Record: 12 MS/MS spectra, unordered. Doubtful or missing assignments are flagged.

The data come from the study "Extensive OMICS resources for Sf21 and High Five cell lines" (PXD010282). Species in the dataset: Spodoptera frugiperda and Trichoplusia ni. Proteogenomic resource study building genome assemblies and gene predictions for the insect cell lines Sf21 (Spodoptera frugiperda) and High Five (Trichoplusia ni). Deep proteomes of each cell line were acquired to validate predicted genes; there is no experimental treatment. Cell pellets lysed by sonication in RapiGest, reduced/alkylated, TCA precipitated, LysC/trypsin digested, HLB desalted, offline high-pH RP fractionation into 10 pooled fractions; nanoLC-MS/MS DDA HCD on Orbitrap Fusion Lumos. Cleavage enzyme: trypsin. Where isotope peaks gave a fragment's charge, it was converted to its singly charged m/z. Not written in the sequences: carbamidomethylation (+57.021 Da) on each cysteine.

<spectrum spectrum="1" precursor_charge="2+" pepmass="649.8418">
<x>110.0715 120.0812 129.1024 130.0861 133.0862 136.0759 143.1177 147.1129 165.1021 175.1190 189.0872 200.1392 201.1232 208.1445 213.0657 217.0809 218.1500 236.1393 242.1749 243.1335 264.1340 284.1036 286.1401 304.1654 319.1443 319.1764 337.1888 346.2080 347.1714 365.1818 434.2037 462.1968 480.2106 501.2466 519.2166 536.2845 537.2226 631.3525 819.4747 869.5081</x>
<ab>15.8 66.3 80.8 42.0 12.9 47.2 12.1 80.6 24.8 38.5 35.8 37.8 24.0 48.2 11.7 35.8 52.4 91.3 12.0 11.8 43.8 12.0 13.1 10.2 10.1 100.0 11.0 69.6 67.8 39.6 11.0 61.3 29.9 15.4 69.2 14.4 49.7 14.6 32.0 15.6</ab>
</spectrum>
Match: unknown

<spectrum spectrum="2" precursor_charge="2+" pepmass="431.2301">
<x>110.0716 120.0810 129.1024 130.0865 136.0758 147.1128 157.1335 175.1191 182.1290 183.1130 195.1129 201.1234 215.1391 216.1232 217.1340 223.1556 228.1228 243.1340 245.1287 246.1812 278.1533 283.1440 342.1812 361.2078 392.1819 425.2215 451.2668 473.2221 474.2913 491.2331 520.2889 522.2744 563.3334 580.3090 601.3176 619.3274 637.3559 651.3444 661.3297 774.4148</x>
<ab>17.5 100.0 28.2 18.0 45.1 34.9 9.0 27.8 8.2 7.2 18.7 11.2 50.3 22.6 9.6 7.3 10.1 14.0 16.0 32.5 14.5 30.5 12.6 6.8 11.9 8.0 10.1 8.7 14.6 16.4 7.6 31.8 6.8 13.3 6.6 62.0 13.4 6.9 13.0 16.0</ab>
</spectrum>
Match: IEPPFMK, probable, 90%
Ions assigned:
y1+: 147.1128
y2+: 278.1533
y3+: 425.2215
y4+: 522.2744
y5+: 619.3274
b2+: 243.1340
y1-H2O+: 129.1024
y1-NH3+: 130.0865
a2+: 215.1391
internal PP: 195.1129
internal PF-CO: 217.1340
internal PF: 245.1287
internal PPF: 342.1812
internal PPFM: 473.2221
imm F: 120.0810

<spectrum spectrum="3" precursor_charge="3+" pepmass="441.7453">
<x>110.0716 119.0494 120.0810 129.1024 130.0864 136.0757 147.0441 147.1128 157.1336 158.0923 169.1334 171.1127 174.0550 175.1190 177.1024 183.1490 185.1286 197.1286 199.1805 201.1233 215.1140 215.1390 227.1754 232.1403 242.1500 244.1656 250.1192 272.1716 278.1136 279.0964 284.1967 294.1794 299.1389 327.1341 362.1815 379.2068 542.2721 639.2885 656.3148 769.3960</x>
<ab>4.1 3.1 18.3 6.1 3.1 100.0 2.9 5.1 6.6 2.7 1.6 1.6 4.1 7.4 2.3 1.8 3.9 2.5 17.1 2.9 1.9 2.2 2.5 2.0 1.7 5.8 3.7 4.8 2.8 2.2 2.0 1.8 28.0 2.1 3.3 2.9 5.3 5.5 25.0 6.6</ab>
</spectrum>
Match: no confident match

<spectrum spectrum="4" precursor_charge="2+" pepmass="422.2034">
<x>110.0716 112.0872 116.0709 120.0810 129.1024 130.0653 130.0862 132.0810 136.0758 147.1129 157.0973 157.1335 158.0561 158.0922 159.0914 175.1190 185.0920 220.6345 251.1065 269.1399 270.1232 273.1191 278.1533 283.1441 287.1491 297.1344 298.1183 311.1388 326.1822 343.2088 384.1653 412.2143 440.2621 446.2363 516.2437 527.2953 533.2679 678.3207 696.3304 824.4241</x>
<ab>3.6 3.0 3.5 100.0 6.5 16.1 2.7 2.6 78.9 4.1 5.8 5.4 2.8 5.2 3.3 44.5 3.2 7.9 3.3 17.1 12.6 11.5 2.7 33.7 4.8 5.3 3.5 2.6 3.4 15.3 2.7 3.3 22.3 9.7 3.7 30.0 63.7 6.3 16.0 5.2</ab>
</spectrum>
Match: FYSGVDR, favoured, 75%
Ions assigned:
y1+: 175.1190
y4+: 446.2363
y5+: 533.2679
y6+: 696.3304
b2+: 311.1388
y1-NH3+: 158.0922
y2-NH3+: 273.1191
y5-NH3+: 516.2437
y6-H2O+: 678.3207
a2+: 283.1441
internal GV-CO: 129.1024
internal GV: 157.0973
imm R-NH3: 112.0872
imm F: 120.0810
imm Y: 136.0758

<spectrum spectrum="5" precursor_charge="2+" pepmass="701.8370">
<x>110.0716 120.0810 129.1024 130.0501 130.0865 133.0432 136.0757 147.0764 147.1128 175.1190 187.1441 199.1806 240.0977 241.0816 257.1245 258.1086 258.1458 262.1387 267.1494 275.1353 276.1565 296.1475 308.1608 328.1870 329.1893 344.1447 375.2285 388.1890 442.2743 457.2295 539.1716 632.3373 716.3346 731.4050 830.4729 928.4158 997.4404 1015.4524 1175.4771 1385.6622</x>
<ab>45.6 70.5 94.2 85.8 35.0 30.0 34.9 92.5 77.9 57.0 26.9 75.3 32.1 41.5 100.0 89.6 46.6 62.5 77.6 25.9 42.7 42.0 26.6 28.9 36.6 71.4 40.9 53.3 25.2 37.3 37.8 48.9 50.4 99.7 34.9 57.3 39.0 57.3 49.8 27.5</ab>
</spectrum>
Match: none found

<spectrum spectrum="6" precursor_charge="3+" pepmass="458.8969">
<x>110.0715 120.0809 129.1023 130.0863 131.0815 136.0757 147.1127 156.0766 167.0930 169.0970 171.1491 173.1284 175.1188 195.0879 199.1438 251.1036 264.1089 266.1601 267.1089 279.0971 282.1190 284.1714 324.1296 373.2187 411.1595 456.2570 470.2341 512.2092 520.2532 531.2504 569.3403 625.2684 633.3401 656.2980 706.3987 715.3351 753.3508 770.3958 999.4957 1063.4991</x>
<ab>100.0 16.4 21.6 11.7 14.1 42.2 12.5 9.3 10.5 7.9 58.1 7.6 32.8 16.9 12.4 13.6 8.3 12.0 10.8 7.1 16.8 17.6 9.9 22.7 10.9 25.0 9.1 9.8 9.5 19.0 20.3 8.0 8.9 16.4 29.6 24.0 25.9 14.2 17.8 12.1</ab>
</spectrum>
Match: SAPPIGHPSPSGDR, uncertain, 60%
Ions assigned:
y1+: 175.1188
y5+: 531.2504
y7+: 715.3351
a2+: 131.0815
imm H: 110.0715

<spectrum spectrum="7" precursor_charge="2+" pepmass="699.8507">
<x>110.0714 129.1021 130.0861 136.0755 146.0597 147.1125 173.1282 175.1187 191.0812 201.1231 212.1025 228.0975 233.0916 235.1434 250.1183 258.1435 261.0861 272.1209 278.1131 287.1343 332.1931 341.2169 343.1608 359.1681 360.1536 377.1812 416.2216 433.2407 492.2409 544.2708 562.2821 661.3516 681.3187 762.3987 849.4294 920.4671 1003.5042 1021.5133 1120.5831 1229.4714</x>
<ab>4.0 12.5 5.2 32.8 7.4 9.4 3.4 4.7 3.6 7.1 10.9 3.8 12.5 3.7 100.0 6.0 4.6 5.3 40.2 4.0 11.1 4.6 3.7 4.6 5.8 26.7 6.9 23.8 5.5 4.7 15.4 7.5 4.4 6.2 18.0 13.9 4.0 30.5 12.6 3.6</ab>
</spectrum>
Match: no peptide assigned

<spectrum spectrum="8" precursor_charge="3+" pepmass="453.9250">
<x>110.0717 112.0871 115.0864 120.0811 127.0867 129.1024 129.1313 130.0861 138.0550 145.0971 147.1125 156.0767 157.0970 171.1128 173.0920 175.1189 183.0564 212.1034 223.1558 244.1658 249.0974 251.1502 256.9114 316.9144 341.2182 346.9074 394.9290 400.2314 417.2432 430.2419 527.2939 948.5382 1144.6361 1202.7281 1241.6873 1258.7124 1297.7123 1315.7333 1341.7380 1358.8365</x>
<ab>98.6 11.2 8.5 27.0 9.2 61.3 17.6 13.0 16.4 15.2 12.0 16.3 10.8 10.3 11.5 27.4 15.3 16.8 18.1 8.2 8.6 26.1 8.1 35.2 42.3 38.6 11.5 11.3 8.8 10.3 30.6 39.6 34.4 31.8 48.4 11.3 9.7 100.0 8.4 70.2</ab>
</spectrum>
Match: TPGRPAPRPPASR, probable, 90%
Ions assigned:
y1+: 175.1189
y4+: 430.2419
y5+: 527.2939
y9+: 948.5382
y12+: 1258.7124
b8++: 417.2432
y11-NH3+: 1144.6361
y12-NH3+: 1241.6873
a2+: 171.1128
imm R-NH3: 112.0871

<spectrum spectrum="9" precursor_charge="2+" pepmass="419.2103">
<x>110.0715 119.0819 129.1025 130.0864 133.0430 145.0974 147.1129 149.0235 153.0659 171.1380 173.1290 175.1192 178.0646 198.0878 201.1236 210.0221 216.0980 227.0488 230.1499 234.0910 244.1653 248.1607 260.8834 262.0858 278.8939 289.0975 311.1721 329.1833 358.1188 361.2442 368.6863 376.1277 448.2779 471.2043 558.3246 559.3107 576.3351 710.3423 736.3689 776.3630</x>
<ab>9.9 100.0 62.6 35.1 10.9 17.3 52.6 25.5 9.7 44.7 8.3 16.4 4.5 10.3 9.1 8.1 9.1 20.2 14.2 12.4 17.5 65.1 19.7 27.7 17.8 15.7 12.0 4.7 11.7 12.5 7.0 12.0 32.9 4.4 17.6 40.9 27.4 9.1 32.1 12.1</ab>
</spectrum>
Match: TCQSITK, secure, 98%
Ions assigned:
y1+: 147.1129
y2+: 248.1607
y3+: 361.2442
y4+: 448.2779
y5+: 576.3351
y6+: 736.3689
y6++: 368.6863
b2+: 262.0858
y1-H2O+: 129.1025
y1-NH3+: 130.0864
y2-H2O+: 230.1499
y5-H2O+: 558.3246
y5-NH3+: 559.3107
a2+: 234.0910
internal SI-CO: 173.1290
internal QS-H2O: 198.0878
internal SI: 201.1236
internal QS: 216.0980
internal CQ: 289.0975
internal QSI-H2O: 311.1721
internal QSI: 329.1833
internal CQS-H2O: 358.1188
internal CQS: 376.1277
imm C(cam): 133.0430

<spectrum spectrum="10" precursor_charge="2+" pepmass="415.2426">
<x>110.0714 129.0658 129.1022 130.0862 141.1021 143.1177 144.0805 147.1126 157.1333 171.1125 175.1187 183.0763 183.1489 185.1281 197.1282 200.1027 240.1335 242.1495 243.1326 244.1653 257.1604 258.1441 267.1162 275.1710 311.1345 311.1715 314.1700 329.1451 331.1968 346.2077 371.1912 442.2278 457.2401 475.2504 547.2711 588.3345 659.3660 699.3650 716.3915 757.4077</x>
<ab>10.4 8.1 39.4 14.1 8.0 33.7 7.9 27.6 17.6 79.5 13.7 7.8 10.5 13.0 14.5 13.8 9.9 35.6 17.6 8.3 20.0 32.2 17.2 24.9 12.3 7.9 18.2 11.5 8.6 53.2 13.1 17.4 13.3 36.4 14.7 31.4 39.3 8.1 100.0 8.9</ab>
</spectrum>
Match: LGALEAQK, secure, 98%
Organism: Spodoptera frugiperda
Ions assigned:
y1+: 147.1126
y2+: 275.1710
y3+: 346.2077
y4+: 475.2504
y5+: 588.3345
y6+: 659.3660
y7+: 716.3915
b2+: 171.1125
b3+: 242.1495
y1-H2O+: 129.1022
y1-NH3+: 130.0862
y2-H2O+: 257.1604
y2-NH3+: 258.1441
y4-H2O+: 457.2401
y7-NH3+: 699.3650
a2+: 143.1177
internal GA: 129.0658
internal AL-CO: 157.1333
internal AL: 185.1281
internal AQ: 200.1027
internal LE: 243.1326
internal EAQ-H2O: 311.1345
internal ALE: 314.1700
internal EAQ: 329.1451
internal GALE: 371.1912
internal LEAQ: 442.2278

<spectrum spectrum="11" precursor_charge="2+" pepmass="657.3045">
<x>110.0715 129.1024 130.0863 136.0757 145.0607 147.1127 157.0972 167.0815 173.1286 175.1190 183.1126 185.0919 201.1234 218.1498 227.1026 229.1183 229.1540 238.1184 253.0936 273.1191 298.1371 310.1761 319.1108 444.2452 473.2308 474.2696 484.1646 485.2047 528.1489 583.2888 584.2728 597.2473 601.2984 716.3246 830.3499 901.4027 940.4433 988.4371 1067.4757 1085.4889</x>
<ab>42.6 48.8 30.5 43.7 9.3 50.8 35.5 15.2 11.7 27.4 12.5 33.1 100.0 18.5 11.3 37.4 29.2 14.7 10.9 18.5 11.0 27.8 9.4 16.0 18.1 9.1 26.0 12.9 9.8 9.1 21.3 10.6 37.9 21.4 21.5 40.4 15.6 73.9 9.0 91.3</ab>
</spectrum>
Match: unidentified

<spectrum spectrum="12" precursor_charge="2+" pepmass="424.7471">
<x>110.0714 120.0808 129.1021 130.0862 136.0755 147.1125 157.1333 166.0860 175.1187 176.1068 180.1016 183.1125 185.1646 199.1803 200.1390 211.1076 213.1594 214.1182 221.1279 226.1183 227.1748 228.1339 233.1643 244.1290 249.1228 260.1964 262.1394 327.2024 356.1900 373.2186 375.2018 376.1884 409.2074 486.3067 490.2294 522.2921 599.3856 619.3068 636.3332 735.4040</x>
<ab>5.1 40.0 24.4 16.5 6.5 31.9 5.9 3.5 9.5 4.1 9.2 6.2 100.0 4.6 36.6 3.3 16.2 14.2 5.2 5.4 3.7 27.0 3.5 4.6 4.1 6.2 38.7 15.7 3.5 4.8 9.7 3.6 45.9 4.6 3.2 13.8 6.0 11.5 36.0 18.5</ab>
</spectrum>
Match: LVNLFDK, probable, 95%
Ions assigned:
y1+: 147.1125
y2+: 262.1394
y3+: 409.2074
y4+: 522.2921
y5+: 636.3332
y6+: 735.4040
b2+: 213.1594
b3+: 327.2024
y1-H2O+: 129.1021
y1-NH3+: 130.0862
y2-H2O+: 244.1290
y5-NH3+: 619.3068
a2+: 185.1646
internal NL-CO: 200.1390
internal VN: 214.1182
internal NL: 228.1339
internal NLF: 375.2018
internal LFD: 376.1884
internal NLFD: 490.2294
imm F: 120.0808